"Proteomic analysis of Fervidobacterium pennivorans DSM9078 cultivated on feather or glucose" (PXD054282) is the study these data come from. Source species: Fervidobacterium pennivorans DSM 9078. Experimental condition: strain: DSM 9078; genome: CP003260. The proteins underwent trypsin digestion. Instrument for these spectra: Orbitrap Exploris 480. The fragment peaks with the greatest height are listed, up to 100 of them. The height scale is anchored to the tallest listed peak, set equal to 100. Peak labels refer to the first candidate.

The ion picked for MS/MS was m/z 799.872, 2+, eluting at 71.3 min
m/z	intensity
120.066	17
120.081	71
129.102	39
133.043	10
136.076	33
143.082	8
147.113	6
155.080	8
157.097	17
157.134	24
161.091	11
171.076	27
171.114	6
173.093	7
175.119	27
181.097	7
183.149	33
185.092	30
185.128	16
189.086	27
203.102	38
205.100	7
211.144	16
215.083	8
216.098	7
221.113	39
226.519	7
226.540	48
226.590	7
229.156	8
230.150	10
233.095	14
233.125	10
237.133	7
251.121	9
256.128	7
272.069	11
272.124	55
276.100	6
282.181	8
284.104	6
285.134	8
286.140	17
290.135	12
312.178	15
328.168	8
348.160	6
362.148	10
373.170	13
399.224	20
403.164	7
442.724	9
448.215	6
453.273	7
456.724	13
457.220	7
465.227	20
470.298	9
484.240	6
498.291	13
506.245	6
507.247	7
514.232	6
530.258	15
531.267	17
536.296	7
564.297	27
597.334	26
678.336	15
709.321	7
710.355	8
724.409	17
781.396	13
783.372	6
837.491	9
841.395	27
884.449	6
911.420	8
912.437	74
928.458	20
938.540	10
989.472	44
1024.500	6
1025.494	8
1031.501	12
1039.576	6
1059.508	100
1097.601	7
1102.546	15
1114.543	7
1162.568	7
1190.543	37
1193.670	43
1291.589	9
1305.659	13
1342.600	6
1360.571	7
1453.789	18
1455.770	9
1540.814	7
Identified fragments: {"1059.51": "b9", "912.44": "b8", "120.08": "imm. F", "221.11": "y2", "203.10": "y2-18", "1190.54": "b10", "136.08": "imm. Y", "841.40": "b7", "564.30": "b5", "465.23": "b4", "120.07": "y1", "530.26": "b9(2+)", "678.34": "b6", "456.72": "b8(2+)", "290.14": "y3-18", "1291.59": "b11", "328.17": "b3", "448.22": "b8-17(2+)", "884.45": "a8"}
Top hit: MPVHVNYAFMTSTT
Confidence: very high, 99%
Could also be: none
Modified residues: none | Molecular formula: C71H107N17O21S2 | Bond coverage: 11 of 13 | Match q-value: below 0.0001 | Protein match: ABC-type sugar transport system, periplasmic component (Ferpe_0452, H9UAP9) | Residues: 299-312 | Taxon: Fervidobacterium pennivorans | Observed mass: 1597.729 Da | Termini: one end was not made by the enzyme